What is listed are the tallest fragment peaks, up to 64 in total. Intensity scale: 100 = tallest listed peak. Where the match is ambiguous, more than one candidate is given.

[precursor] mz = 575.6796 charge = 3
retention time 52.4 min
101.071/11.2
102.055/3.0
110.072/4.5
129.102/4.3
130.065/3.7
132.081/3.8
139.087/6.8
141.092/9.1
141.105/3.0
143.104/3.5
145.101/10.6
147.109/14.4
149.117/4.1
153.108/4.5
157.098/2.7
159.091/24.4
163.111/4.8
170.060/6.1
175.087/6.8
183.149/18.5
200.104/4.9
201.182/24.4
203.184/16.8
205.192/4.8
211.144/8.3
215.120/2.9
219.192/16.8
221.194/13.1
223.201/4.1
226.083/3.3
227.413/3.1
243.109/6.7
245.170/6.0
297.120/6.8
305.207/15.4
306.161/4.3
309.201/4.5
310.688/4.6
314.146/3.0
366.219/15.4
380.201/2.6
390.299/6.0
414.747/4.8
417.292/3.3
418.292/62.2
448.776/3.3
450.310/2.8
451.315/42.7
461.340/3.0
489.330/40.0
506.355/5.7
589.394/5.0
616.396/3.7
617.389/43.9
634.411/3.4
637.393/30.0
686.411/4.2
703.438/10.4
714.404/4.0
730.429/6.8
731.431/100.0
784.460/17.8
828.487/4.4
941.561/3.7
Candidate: (+304.21)-LAQNPLFWK(+304.21) (0.99)
Elemental formula: C69[13C]14H129N19[15N]2O18; Theoretical neutral mass: 1724.0235 Da; Share of listed intensity explained: 62%; Bond coverage: 8 of 8; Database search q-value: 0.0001; Source protein: Protein Hikeshi (HIKESHI, A0A452FU94); Organism: Capra hircus; Order not fixed by the main ion series: none
What each peak is: y1+ 451.315; y2+ 637.393; y3+ 784.460; b1+ 418.292; b2+ 489.330; b3+ 617.389; b4+ 731.431; b5+ 828.487; b6+ 941.561; y2-NH3++ 310.688; b4-NH3+ 714.404; a1+ 390.299; a2+ 461.340; a3+ 589.394; a4+ 703.438; int. PL-CO 183.149; int. AQ 200.104; int. PL 211.144; int. QN 243.109; immonium Q 101.071; immonium W 159.091

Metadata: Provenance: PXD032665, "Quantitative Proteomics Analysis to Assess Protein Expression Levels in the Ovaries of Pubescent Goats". The biological material was derived from Capra hircus. Sample conditions: strain: Anhui white goat; material: ovary; itraq mix: prepubertal and pubertal ovaries. The proteins were cleaved with trypsin. The instrument in this experiment was Q Exactive HF.